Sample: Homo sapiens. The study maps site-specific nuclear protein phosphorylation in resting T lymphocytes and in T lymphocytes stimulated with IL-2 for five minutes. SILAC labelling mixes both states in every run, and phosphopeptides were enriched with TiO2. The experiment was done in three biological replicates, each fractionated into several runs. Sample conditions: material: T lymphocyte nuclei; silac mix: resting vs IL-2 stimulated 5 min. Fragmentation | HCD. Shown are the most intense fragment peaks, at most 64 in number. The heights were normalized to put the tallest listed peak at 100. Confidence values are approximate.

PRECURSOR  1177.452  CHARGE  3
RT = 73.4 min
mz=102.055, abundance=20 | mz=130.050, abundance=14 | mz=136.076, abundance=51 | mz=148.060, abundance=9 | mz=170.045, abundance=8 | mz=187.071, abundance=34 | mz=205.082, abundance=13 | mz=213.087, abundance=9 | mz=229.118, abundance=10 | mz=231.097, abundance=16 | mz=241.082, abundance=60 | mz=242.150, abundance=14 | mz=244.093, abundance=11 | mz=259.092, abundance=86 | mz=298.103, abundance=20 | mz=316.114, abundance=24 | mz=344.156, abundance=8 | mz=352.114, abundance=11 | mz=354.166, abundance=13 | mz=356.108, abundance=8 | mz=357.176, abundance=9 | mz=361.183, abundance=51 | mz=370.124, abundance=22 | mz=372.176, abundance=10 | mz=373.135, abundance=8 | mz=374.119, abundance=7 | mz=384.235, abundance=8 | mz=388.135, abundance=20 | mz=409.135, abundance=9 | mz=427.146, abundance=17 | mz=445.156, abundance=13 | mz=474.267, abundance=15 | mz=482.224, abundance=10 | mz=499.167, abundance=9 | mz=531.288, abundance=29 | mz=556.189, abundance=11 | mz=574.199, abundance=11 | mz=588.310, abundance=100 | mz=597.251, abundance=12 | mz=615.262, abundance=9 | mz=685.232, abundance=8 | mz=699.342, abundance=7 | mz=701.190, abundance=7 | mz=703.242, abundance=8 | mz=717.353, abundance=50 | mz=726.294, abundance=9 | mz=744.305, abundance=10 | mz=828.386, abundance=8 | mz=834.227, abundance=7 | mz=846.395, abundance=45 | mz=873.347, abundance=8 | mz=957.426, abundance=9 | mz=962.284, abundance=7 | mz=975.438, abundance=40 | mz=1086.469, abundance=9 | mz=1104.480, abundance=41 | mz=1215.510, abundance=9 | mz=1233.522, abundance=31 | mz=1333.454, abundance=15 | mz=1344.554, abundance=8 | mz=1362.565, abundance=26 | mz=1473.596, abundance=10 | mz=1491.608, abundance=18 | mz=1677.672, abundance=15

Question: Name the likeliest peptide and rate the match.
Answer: EEIQDEEDDDDYVEEGEEEEEEEEGGLRGE [almost certain]

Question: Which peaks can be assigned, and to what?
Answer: a1+ (102.055) | y1-H2O+ (130.050) | imm Y (136.076) | y1+ (148.060) | y2-H2O+ (187.071) | y2+ (205.082) | int VE (229.118) | a2+ (231.097) | b2-H2O+ (241.082) | int IQ (242.150) | int QD (244.093) | b2+ (259.092) | int EEG-H2O (298.103) | int EEG (316.114) | y3-NH3+ (344.156) | b3-H2O+ (354.166) | int DEE-H2O (356.108) | int IQD (357.176) | y3+ (361.183) | int EEE-H2O (370.124) | b3+ (372.176) | int QDE (373.135) | int DEE (374.119) | int GGLR (384.235) | int EEE (388.135) | int EEGE (445.156) | y4+ (474.267) | b4-H2O+ (482.224) | y5+ (531.288) | y6+ (588.310) | b5-H2O+ (597.251) | b5+ (615.262) | y7-H2O+ (699.342) | y7+ (717.353) | b6-H2O+ (726.294) | b6+ (744.305) | y8-H2O+ (828.386) | y8+ (846.395) | b7+ (873.347) | y9-H2O+ (957.426) | y9+ (975.438) | y10-H2O+ (1086.469) | y10+ (1104.480) | y11-H2O+ (1215.510) | y11+ (1233.522) | b11+ (1333.454) | y12-H2O+ (1344.554) | y12+ (1362.565) | y13-H2O+ (1473.596) | y13+ (1491.608) | y15+ (1677.672)

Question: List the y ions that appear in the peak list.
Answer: y1, y2, y3, y4, y5, y6, y7, y8, y9, y10, y11, y12, y13 and y15.

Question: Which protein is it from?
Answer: Acidic leucine-rich nuclear phosphoprotein 32 family member E (ANP32E, Q9BTT0), residues 224 to 253.

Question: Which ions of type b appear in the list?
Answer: b2, b3, b5, b6, b7 and b11.

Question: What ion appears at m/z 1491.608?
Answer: For m/z 1491.608, the assignment is y13+: the last 13 residues (EEEEEEEGGLRGE), charge 1+.